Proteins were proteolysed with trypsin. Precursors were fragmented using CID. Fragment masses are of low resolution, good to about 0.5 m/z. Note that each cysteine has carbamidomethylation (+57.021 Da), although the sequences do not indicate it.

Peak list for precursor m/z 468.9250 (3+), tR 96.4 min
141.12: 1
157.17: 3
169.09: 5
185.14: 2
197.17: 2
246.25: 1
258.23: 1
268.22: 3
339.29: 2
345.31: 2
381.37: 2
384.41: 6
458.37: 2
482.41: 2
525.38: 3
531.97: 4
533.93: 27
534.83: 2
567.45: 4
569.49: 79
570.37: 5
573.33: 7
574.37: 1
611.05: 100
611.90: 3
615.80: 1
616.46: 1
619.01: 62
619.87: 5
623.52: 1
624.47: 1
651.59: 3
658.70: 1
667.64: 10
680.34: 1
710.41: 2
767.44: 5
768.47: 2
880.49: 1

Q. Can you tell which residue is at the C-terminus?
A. Arginine, written R.

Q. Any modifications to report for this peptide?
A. No, none to report.

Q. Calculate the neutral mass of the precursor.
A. It comes to 1403.753 Da, via (m/z − 1.00728) × 3.

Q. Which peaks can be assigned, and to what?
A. {"573.33": "y5", "710.41": "y6 +H", "767.44": "y7 +G", "384.41": "y7^2", "533.93": "y9^2 +WI", "569.49": "y10^2 +A", "619.01": "y11^2 +V", "667.64": "y12^2 +P", "169.09": "b2 +AP", "268.22": "b3 +V", "525.38": "b5 +AW", "157.17": "y1-18", "574.37": "y5+i", "768.47": "y7+i"}

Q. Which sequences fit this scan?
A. APVAWIGHDLVAR (confidence 0.90)

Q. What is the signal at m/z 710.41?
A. The signal at m/z 710.41 corresponds to y6, namely the last 6 residues (HDLVAR), charge 1+.

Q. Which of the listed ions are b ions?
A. b2, b3 and b5.

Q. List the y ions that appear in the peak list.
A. y5, y6, y7, y9, y10, y11 and y12.